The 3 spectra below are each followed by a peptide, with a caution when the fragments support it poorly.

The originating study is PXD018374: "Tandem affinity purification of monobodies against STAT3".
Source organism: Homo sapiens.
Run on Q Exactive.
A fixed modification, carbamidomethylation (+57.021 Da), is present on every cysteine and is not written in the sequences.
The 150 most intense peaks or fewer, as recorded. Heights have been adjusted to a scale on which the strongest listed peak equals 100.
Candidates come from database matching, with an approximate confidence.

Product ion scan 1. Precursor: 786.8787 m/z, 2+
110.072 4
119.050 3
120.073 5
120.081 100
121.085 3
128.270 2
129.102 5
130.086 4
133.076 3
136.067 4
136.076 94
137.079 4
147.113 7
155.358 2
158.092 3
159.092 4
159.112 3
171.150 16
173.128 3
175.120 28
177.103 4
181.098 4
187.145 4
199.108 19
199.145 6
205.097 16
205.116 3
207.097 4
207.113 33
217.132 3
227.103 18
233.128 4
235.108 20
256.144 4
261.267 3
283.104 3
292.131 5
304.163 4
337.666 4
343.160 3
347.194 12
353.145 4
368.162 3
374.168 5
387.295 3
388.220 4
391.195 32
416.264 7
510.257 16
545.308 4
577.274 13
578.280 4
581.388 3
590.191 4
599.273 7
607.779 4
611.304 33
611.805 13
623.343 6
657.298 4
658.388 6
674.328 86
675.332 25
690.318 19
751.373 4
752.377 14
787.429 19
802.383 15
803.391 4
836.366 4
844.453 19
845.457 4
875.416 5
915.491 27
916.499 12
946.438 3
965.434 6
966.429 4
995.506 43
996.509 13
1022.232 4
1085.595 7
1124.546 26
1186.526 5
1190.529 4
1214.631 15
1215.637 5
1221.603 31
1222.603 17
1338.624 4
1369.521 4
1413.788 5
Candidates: no peptide assigned

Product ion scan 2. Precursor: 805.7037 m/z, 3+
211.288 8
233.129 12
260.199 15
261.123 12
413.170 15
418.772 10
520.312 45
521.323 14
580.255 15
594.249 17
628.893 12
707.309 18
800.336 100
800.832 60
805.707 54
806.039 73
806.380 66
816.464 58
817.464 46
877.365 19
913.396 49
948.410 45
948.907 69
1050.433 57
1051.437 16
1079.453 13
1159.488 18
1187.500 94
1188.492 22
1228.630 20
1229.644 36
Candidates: no peptide assigned

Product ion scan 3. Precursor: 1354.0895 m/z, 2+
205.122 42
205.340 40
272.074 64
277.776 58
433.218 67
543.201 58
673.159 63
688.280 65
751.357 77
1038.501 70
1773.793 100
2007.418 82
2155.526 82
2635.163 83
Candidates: unassigned